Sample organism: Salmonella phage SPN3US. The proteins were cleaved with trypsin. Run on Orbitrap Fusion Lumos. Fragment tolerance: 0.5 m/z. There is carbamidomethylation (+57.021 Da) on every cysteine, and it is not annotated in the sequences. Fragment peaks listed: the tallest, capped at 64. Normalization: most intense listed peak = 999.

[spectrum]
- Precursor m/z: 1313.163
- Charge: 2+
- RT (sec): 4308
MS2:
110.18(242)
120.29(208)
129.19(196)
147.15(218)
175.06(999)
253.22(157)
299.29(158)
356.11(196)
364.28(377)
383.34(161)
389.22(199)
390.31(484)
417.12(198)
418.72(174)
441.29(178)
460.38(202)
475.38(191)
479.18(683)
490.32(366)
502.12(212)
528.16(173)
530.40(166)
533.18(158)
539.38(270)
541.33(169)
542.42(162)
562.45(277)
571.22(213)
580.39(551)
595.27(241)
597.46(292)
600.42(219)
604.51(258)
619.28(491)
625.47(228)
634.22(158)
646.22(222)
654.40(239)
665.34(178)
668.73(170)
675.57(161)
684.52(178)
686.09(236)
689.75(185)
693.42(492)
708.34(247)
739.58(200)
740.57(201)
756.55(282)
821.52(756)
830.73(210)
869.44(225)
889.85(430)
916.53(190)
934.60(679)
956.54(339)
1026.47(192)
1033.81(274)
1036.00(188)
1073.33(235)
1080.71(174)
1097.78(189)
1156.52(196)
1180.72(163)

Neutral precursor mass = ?
The m/z less the proton mass (1.00728), all multiplied by 2, is 2624.311 Da.

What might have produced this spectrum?
LLHDTLQIYEDQLSSLHNDSKR
Chance of being right: 0.99
Other candidates: none close

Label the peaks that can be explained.
- imm H, 110.18
- y1, 175.06
- b3, 364.28
- y3, 390.31
- b4, 479.18
- b5, 580.39
- y5, 619.28
- b6, 693.42
- y6, 756.55
- b7, 821.52
- y7, 869.44
- b8-18, 916.53
- b8, 934.60
- y8, 956.54
- b9-17, 1080.71
- b9, 1097.78
- y10, 1156.52